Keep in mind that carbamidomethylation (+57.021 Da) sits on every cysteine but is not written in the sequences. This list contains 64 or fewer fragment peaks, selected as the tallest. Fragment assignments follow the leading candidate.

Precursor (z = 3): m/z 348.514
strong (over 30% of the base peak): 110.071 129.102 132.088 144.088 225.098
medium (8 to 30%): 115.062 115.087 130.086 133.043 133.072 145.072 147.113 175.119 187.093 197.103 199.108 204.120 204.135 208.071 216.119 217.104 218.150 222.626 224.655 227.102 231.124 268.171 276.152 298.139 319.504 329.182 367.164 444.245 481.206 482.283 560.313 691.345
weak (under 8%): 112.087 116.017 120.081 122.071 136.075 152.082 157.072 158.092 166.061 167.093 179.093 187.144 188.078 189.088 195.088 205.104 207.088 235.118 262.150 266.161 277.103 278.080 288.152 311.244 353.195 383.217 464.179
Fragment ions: 147.113 y1 | 204.135 y2 | 367.164 y3 | 481.206 y4 | 691.345 y6 | 319.504 y8 3+ | 225.098 b2 | 353.195 b3 | 129.102 y1-H2O | 130.086 y1-NH3 | 464.179 y4-NH3 | 207.088 b2-H2O | 197.103 a2 | 110.071 imm. H
Top candidate: SHKPLNM[+31.9898]GK
Assignment confidence: 0.90
PTMs: dioxidation on M7
Molecular formula: C43H74N14O14S
Theoretical neutral mass: 1042.5230 Da
Cleavages seen: 7 of 8

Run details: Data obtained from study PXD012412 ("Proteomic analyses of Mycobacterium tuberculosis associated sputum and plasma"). Species listed for the study: Mycobacterium tuberculosis and Homo sapiens. Proteomic survey of sputum and blood plasma from people with active tuberculosis, latent tuberculosis and healthy individuals, aiming to find biomarkers that distinguish infection outcomes. Sample details: material: blood plasma; extract: FASP tryptic digest. Proteolytic enzyme: trypsin. Recorded with HCD fragmentation (instrument: Q Exactive).